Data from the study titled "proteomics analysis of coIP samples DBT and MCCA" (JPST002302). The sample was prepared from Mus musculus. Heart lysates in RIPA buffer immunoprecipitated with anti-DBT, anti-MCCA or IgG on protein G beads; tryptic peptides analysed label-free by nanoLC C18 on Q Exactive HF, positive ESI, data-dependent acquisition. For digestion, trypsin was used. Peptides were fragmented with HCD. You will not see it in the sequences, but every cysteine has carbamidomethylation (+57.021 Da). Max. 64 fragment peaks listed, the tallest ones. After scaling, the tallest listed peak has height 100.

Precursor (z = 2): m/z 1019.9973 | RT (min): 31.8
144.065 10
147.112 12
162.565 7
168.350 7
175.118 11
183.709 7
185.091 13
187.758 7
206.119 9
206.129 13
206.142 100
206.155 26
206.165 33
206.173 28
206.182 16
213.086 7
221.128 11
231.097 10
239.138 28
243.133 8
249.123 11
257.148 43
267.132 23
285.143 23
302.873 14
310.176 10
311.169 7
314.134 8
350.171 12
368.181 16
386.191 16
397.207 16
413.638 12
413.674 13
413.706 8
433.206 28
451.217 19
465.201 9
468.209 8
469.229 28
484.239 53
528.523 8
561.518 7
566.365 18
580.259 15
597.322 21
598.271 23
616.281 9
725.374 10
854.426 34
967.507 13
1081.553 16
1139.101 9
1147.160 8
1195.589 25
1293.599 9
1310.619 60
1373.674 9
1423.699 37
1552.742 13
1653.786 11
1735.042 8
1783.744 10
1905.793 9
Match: (+42.01)-ELTTEIDNNIEQISSYK, probability 70%
Neutral mass: 2037.980 Da
Peak identities: 147.112 -> y(1), 310.176 -> y(2), 397.207 -> y(3), 484.239 -> y(4), 597.322 -> y(5), 725.374 -> y(6), 854.426 -> y(7), 967.507 -> y(8), 1081.553 -> y(9), 1195.589 -> y(10), 1310.619 -> y(11), 1423.699 -> y(12), 1552.742 -> y(13), 1653.786 -> y(14), 285.143 -> b(2), 386.191 -> b(3), 616.281 -> b(5), 1293.599 -> y(11)-NH3, 267.132 -> b(2)-H2O, 368.181 -> b(3)-H2O, 469.229 -> b(4)-H2O, 598.271 -> b(5)-H2O, 144.065 -> a(1), 257.148 -> a(2), 213.086 -> internal TE-H2O, 231.097 -> internal TE, 243.133 -> internal EI, 451.217 -> internal ISSY